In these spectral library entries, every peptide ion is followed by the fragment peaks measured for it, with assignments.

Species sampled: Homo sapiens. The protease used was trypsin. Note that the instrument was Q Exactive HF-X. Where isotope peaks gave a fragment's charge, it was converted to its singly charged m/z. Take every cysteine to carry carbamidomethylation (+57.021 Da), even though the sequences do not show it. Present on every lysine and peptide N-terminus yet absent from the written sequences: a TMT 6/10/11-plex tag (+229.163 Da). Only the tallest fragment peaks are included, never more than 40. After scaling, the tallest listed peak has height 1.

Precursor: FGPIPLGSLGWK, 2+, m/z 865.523
[155.081]=0.05 = int GP
[159.092]=0.04 = imm. W
[173.150]=0.04
[175.156]=0.08
[183.149]=0.09 = int PI-CO
[188.160]=0.07
[211.144]=0.05 = int PI
[230.170]=1.00 = tag ion
[268.166]=0.06 = int GPI
[337.187]=0.03
[349.244]=0.27 = a1
[355.197]=0.05 = int PLGS
[376.276]=0.33 = y1
[377.239]=0.39 = b1
[406.265]=0.04 = a2
[434.260]=0.41 = b2
[531.313]=0.15 = b3
[562.355]=0.17 = y2
[616.402]=0.73 = a4
[619.377]=0.37 = y3
[644.397]=0.52 = b4
[683.388]=0.04
[732.461]=0.13 = y4
[819.493]=0.10 = y5
[826.539]=0.08 = a6
[854.535]=0.09 = b6
[876.515]=0.28 = y6
[911.556]=0.05 = b7
[930.528]=0.11
[989.599]=0.07 = y7
[998.587]=0.09 = b8
[1068.641]=0.06 = y8-H2O
[1086.652]=0.80 = y8
[1111.672]=0.04 = b9
[1168.694]=0.06 = b10
[1296.787]=0.07 = y10
[1353.807]=0.14 = y11
[1500.876]=0.06
[1573.917]=0.41
[1730.042]=0.82 = prec
Probability correct: 99%

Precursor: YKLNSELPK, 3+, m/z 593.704
[110.071]=0.18
[115.050]=0.11
[120.081]=0.07
[136.076]=0.05 = imm. Y
[175.119]=0.20
[186.087]=0.15
[210.025]=0.15
[213.815]=0.10
[229.093]=0.37
[230.170]=0.67 = tag ion
[248.181]=0.05
[272.171]=0.06
[300.166]=0.11
[315.201]=0.06
[318.211]=0.06
[328.161]=0.17
[329.146]=0.09
[376.275]=0.44 = y1
[400.182]=0.07
[443.189]=0.09
[458.272]=0.06
[473.329]=0.99 = y2
[509.273]=0.17
[521.292]=0.11
[523.345]=0.20
[544.367]=0.10
[631.399]=0.28
[701.361]=0.07
[719.377]=0.06
[859.511]=0.10
[977.622]=0.07 = b4
[1158.817]=0.09
[1165.698]=0.14 = a6
[1186.640]=1.00
[1186.750]=0.25
[1193.693]=0.30 = b6
[1307.781]=0.10
[1623.985]=0.68
[1762.081]=0.06
[1779.106]=0.62 = prec
Probability correct: 99%

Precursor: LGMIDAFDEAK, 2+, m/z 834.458
[110.071]=0.16
[120.081]=0.28 = imm. F
[136.076]=0.06
[173.150]=0.06
[175.119]=0.07
[183.149]=0.09
[211.144]=0.09
[213.113]=0.07
[219.149]=0.07
[226.118]=0.11
[230.170]=1.00 = tag ion
[248.180]=0.07
[340.161]=0.07
[376.275]=0.66 = y1
[447.313]=0.07 = y2
[489.360]=0.35
[514.273]=0.10
[515.339]=0.06
[531.317]=0.06 = b3
[576.355]=0.06 = y3
[603.402]=0.07
[716.487]=0.10
[734.444]=0.10
[759.427]=0.08 = b5
[847.581]=0.07
[919.621]=0.07
[920.506]=0.08
[941.598]=0.09
[995.539]=0.12
[1015.619]=0.13
[1035.535]=0.09
[1081.682]=0.06
[1101.666]=0.08
[1129.662]=0.54
[1210.743]=0.14
[1214.751]=0.28
[1242.746]=0.37
[1355.830]=0.23
[1583.943]=0.12
[1769.000]=0.08
Probability correct: 99%